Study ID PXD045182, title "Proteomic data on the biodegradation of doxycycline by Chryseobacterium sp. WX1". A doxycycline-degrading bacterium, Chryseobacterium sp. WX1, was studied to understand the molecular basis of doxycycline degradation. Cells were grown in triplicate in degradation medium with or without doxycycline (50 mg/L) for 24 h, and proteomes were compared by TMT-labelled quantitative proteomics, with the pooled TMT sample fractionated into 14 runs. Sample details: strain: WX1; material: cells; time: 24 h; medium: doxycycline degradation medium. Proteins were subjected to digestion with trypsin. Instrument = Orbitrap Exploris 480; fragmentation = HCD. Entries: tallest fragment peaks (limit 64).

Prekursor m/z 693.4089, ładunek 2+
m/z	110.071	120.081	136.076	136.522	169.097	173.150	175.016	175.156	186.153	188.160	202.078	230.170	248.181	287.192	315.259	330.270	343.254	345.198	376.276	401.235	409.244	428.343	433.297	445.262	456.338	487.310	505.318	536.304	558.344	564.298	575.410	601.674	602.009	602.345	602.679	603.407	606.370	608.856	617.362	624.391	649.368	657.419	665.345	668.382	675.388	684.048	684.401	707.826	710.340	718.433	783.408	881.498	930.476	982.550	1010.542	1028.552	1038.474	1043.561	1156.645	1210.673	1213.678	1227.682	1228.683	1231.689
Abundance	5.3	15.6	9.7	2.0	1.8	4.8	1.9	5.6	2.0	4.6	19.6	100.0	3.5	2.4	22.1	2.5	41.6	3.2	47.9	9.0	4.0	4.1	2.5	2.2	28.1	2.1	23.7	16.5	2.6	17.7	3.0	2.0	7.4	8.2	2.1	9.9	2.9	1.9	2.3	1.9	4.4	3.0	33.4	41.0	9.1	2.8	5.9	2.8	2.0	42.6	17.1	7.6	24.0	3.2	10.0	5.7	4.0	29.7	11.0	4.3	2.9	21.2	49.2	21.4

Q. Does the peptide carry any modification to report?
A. Yes, the peptide carries a TMT 6/10/11-plex tag on the N-terminus and a TMT 6/10/11-plex tag on K7.

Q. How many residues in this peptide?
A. 7 residues long.

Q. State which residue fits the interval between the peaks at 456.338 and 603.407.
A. Observed difference: 147.069. Matching residue: phenylalanine (F). Residue mass: 147.068.

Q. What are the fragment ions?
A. 376.276 -> y1 +K[TMT6plex], 505.318 -> y2 +E, 668.382 -> y3 +Y, 783.408 -> y4 +D, 930.476 -> y5 +F, 1043.561 -> y6 +L, 343.254 -> b1 +[TMT6plex]-L, 456.338 -> b2 +L, 603.407 -> b3 +F, 718.433 -> b4 +D, 881.498 -> b5 +Y, 1010.542 -> b6 +E, 487.310 -> y2-H2O, 315.259 -> a1, 428.343 -> a2, 575.410 -> a3, 982.550 -> a6, 684.401 -> precursor-H2O^2, 120.081 -> F immonium, 136.076 -> Y immonium, 230.170 -> intact tag

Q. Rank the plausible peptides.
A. {"[TMT6plex]-LLFDYEK[TMT6plex]": "99%"}